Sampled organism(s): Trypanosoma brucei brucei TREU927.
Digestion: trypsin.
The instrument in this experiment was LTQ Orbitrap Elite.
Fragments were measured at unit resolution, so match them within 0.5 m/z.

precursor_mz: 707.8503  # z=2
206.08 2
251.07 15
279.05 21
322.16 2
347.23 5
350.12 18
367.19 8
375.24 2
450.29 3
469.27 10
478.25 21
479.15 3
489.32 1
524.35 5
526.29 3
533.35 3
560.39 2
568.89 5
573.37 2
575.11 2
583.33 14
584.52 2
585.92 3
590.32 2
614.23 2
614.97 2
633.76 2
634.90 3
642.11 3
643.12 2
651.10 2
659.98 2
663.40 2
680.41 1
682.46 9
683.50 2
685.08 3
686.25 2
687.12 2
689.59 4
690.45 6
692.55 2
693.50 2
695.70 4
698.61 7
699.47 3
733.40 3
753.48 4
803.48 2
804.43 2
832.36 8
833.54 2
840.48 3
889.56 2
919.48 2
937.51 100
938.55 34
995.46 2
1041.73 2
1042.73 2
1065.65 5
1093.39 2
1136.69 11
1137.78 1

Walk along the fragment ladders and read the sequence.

The neutral mass calculated from the precursor m/z 707.8503 and charge 2+ is 1413.686 Da.

y ladder, starting at 19.018 for water plus a proton, read from the C-terminus:
y(n) 469.27: +450.25 = residues not identified by this step
y(n) 526.29: +57.02 = G
y(n) 583.33: +57.04 = G
y(n) 682.46: +99.13 = V
y(n) 753.48: +71.02 = A
y(n) 840.48: +87.00 = S
y(n) 937.51: +97.03 = P
y(n) 1065.65: +128.14 = K/Q
y(n) 1136.69: +71.04 = A
From the final y ion to the full peptide (MH+): 278.00 = maybe D + Y, or F + M, or M + M(+15.99); order not shown

b series, reading in from the N-terminus, initial value a proton (1.007):
b2 279.05: +278.04 = maybe D + Y, or F + M, or M + M(+15.99); order not shown
b3 350.12: +71.07 = A
b4 478.25: +128.13 = K/Q
b(n) 733.40: +255.15 = maybe R + V; order not shown
b(n) 832.36: +98.96 = V

Result: <gap 278.04>A(K/Q)PSAVGG<gap 450.25>, incomplete where a mass is shown.

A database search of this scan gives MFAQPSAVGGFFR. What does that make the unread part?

- MF: calculated 278.109, observed 278.04
- FFR: calculated 450.238, observed 450.25
Total: 1413.686 Da calculated, 1413.686 Da from the precursor.

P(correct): 99%
What each peak is:
m/z 251.07: a2
m/z 279.05: b2
m/z 350.12: b3
m/z 450.29: a4
m/z 469.27: y3
m/z 478.25: b4
m/z 479.15: b4 isotope
m/z 526.29: y4
m/z 533.35: y10++
m/z 568.89: y11++
m/z 583.33: y5
m/z 584.52: y5 isotope
m/z 682.46: y6
m/z 683.50: y6 isotope
m/z 733.40: b7
m/z 753.48: y7
m/z 832.36: b8
m/z 833.54: b8 isotope
m/z 840.48: y8
m/z 937.51: y9
m/z 938.55: y9 isotope
m/z 1065.65: y10
m/z 1136.69: y11
m/z 1137.78: y11 isotope